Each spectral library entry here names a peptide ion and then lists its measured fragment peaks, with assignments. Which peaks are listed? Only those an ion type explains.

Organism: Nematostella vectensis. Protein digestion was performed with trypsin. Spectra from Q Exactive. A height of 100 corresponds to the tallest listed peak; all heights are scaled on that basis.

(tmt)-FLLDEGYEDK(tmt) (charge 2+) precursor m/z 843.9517
120.081	9	F immonium
136.075	4	Y immonium
230.169	100	tag ion
349.242	13	a1
376.274	44	y1
377.237	30	b1
490.321	14	b2
603.406	5	b3
718.430	15	b4
840.426	5	y5
969.470	6	y6
Est. probability: 0.99